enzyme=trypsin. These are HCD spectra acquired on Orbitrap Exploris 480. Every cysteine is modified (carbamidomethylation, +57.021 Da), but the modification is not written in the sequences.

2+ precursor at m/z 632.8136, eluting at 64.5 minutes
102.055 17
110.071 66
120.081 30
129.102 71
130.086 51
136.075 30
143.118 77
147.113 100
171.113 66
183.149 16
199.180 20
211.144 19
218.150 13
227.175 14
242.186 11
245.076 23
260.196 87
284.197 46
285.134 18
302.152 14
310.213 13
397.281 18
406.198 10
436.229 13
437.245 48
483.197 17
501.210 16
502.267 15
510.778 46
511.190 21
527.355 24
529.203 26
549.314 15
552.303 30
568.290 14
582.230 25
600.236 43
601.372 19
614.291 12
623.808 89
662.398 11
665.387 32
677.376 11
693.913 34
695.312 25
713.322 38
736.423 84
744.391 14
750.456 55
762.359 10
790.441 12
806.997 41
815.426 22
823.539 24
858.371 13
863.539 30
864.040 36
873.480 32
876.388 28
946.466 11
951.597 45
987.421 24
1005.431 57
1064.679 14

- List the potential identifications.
  EDFHAIYELK
Conf.: very high, 99%

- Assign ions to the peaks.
  a1	102.055
immonium H	110.071
immonium F	120.081
y1-H2O	129.102
y1-NH3	130.086
immonium Y	136.075
y1	147.113
y2-H2O	242.186
b2	245.076
y2	260.196
FH internal	285.134
IYE internal	406.198
y7^2	437.245
a4	501.210
y8-NH3^2	502.267
y8^2	510.778
b4-H2O	511.190
b4	529.203
y4	552.303
y9^2	568.290
b5-H2O	582.230
b5	600.236
parent-H2O^2	623.808
y5	665.387
b6-H2O	695.312
b6	713.322
y6	736.423
b7-H2O	858.371
y7	873.480
b7	876.388
b8-H2O	987.421
b8	1005.431
Likely interfering peptide: AVILLGQHIGAPAKPIVAK (3+), giving b2 171.113, y2 218.150, b3 284.197, b4 397.281, y5 527.355, y8 823.539, y10 951.597, y11 1064.679